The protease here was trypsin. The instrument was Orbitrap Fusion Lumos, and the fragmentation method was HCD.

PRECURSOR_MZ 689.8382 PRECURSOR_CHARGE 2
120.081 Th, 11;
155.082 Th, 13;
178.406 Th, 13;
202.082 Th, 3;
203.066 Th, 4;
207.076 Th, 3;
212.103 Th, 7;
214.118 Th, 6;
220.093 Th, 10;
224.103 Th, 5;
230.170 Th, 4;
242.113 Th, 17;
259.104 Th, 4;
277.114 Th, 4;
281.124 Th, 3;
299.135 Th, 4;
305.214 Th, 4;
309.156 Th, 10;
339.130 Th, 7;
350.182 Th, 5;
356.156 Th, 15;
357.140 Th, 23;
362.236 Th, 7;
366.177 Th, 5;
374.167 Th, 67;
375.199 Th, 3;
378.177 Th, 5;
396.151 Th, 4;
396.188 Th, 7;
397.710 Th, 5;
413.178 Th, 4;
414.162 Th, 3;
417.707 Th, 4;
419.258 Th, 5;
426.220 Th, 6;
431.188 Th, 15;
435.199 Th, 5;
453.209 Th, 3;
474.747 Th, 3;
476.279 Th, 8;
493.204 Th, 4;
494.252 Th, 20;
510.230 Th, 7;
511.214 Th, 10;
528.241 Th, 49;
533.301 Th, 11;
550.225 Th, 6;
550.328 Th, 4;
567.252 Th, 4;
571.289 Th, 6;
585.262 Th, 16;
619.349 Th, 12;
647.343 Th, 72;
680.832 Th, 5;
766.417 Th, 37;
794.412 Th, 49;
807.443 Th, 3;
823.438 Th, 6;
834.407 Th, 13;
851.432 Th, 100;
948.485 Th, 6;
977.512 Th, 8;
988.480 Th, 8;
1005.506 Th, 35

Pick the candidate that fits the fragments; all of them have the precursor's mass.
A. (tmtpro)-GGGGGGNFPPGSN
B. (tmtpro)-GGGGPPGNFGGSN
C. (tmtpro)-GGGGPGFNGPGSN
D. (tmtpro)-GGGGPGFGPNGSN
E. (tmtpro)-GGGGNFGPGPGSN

E: (tmtpro)-GGGGNFGPGPGSN. The number of matched b and y ions is 9 for A, 6 for B, 10 for C, 6 for D and 15 for E.

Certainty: confident, 99%
Ions assigned:
120.081  Imm-F
155.082  int(GP)
202.082  y2-H2O+
203.066  y2-NH3+
212.103  int(GPG)
220.093  y2+
224.103  int(PGS-H2O)
242.113  int(PGS)
259.104  y3-H2O+
277.114  y3+
299.135  int(GPGS)
305.214  intact tag
309.156  int(GPGP)
356.156  y4-H2O+
357.140  y4-NH3+
362.236  b1+
374.167  y4+
396.188  int(PGPGS)
413.178  y5-H2O+
414.162  y5-NH3+
419.258  b2+
431.188  y5+
476.279  b3+
510.230  y6-H2O+
511.214  y6-NH3+
528.241  y6+
533.301  b4+
567.252  y7-H2O+
585.262  y7+
619.349  a5+
647.343  b5+
680.832  parent-H2O++
766.417  a6+
794.412  b6+
823.438  a7+
834.407  b7-NH3+
851.432  b7+
948.485  b8+
977.512  a9+
988.480  b9-NH3+
1005.506  b9+